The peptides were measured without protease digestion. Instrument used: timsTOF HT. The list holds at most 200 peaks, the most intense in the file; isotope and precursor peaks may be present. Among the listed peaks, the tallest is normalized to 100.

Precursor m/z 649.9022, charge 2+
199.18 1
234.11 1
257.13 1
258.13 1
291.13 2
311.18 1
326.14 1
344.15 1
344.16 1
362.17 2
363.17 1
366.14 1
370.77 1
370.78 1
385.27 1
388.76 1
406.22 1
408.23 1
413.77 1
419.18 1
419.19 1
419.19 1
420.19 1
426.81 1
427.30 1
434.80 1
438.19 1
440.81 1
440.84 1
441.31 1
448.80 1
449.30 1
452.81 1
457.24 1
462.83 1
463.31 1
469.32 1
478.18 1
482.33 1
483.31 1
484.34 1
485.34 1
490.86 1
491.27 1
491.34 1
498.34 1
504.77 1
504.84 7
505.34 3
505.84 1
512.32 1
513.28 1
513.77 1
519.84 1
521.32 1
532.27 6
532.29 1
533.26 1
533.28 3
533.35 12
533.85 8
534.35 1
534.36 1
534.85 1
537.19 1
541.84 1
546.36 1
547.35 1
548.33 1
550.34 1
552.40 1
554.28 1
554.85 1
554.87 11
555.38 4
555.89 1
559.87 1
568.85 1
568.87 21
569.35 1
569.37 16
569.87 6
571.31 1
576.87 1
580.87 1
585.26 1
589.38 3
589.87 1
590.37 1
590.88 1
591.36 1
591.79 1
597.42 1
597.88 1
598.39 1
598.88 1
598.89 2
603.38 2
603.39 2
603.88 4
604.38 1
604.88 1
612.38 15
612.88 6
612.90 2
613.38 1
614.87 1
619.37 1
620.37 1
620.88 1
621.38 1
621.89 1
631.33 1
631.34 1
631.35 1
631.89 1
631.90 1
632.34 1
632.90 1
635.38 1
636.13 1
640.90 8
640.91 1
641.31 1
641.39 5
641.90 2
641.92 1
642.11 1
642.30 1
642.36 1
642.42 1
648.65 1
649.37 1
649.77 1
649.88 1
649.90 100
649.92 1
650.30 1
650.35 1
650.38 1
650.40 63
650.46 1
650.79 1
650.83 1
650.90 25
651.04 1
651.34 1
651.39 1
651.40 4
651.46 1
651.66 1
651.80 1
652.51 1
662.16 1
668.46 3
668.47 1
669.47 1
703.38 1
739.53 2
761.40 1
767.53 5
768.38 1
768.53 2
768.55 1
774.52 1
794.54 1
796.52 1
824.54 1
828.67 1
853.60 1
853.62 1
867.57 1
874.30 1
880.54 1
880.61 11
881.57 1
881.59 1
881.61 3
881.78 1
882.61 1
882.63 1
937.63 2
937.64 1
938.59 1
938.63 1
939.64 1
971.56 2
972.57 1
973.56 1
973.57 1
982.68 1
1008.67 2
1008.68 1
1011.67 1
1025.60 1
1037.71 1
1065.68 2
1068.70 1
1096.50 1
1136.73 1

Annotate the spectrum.
| m/z | ion |
|---|---|
| 234.11 | y3 |
| 291.13 | y4 |
| 362.17 | y5 |
| 419.19 | y6 |
| 532.27 | y7 |
| 631.33 | y8 |
| 971.56 | y11 |
| 550.34 | y12++ |
| 484.34 | b4 |
| 597.42 | b5 |
| 668.46 | b6 |
| 767.53 | b7 |
| 880.61 | b8 |
| 440.81 | b8++ |
| 937.63 | b9 |
| 469.32 | b9++ |
| 1008.67 | b10 |
| 504.84 | b10++ |
| 1065.68 | b11 |
| 533.35 | b11++ |
| 1136.73 | b12 |
| 568.87 | b12++ |
| 612.38 | b13++ |
| 344.15 | y5-H2O |
| 559.87 | b12-H2O++ |
| 603.38 | b13-H2O++ |
| 739.53 | a7 |
| 640.90 | parent-H2O++ |
| 649.90 | parent++ |
| 420.19 | y6 isotope |
| 485.34 | b4 isotope |
| 505.34 | b10++ isotope |
| 505.84 | b10++ 2nd isotope |
| 533.28 | y7 isotope |
| 533.85 | b11++ isotope |
| 534.36 | b11++ 2nd isotope |
| 569.37 | b12++ isotope |
| 569.87 | b12++ 2nd isotope |
| 612.88 | b13++ isotope |
| 613.38 | b13++ 2nd isotope |
| 641.39 | parent-H2O++ isotope |
| 641.90 | parent-H2O++ 2nd isotope |
| 768.53 | b7 isotope |
| 881.61 | b8 isotope |
| 882.61 | b8 2nd isotope |
| 938.63 | b9 isotope |
| 939.64 | b9 2nd isotope |
| 972.57 | y11 isotope |
| 973.57 | y11 2nd isotope |

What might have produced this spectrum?
AKKRIAVIGAGASG
Confidence: 99%

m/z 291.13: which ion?
The peak at m/z 291.13 is y4: the last 4 residues (GASG), charge 1+.